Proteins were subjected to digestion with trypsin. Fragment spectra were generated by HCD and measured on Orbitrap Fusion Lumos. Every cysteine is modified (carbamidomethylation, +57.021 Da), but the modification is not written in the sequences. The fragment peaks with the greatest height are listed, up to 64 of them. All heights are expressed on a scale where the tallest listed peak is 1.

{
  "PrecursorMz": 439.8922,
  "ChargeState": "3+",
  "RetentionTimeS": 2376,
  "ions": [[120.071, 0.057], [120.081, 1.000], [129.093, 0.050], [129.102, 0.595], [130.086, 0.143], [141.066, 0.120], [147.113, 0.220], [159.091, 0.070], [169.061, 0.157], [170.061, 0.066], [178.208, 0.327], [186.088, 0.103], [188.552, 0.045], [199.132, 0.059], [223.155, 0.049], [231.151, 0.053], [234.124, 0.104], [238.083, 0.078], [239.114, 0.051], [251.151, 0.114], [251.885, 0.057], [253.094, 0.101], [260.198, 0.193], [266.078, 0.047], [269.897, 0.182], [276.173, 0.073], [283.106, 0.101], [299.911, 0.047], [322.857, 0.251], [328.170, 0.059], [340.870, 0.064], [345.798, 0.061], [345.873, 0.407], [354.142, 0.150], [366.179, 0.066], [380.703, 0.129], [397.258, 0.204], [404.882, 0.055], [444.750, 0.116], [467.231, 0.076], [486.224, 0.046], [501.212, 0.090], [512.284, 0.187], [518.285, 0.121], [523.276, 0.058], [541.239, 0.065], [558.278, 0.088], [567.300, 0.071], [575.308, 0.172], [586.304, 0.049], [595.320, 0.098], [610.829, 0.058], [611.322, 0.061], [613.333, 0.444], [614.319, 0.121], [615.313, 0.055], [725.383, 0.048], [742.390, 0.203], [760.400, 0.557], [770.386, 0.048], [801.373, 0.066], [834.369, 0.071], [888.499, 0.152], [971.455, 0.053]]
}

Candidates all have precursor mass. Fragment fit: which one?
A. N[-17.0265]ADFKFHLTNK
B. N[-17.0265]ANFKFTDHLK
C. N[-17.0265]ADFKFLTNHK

B fits best. The matched b and y ions number 4 for A, 16 for B and 4 for C.

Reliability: probable, 85%
Fragment ions:
ion	m/z
imm(F)	120.081
y(1)-H2O	129.102
y(1)-NH3	130.086
a(2)	141.066
y(1)	147.113
b(2)	169.061
int AN	186.088
y(3)++	199.132
int HL-CO	223.155
int HL	251.151
int DH	253.094
y(2)	260.198
b(3)-NH3	266.078
int FK	276.173
b(3)	283.106
int TDH	354.142
int DHL	366.179
y(6)++	380.703
y(3)	397.258
y(7)++	444.750
int FTDH	501.212
y(4)	512.284
y(8)++	518.285
b(5)-NH3	541.239
b(5)	558.278
y(9)++	575.308
y(5)-H2O	595.320
y(10)++	610.829
y(5)	613.333
y(6)-H2O	742.390
y(6)	760.400
y(7)	888.499